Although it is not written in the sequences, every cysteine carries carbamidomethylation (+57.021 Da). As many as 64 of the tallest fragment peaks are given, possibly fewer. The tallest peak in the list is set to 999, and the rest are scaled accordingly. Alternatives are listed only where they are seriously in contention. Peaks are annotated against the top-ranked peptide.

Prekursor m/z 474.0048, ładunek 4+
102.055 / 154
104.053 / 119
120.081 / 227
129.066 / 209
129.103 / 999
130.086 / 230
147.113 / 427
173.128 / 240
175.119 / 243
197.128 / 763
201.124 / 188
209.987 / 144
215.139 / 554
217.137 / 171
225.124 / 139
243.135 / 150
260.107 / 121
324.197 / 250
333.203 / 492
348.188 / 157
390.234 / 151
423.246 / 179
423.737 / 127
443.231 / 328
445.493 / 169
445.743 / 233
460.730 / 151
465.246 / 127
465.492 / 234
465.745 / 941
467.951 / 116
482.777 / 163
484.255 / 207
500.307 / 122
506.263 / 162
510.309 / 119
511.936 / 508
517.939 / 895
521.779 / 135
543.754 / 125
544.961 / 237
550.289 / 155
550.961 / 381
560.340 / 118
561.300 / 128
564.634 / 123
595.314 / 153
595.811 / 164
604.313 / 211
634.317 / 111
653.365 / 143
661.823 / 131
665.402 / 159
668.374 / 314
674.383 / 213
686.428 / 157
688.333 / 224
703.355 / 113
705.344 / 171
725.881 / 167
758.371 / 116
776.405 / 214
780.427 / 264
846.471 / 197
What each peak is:
y1: 147.113
y3: 390.234
y5: 665.402
y5++: 333.203
y6: 780.427
y8++: 482.777
y10++: 604.313
y11++: 668.374
y12++: 725.881
y12+++: 484.255
y13++: 776.405
y13+++: 517.939
y14+++: 550.961
b2: 243.135
b12++: 688.333
y1-H2O: 129.103
y1-NH3: 130.086
y10-H2O++: 595.314
y10-NH3++: 595.811
b2-H2O: 225.124
b3-H2O: 324.197
a1: 102.055
a2: 215.139
int VT-CO: 173.128
int VT: 201.124
immonium F: 120.081
Candidate peptides:
1. EIVTDKQDALDFKKDK	99%
Precursor error: +0.5 ppm | Intensity explained: 50% | Source protein: Cyclin-dependent kinase 12 (CDK12, Q9NYV4) | Location: 791-806 | Order not shown by the fragments: E1-I2, Q7-D8, A9-L10, K14-D15

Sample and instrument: Sampled organism(s): Homo sapiens. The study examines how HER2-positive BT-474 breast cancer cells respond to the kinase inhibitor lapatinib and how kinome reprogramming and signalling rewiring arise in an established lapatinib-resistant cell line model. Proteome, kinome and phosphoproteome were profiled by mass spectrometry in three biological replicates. The sample: material: cultured breast cancer cells. Digest: trypsin. Spectra were acquired by HCD fragmentation.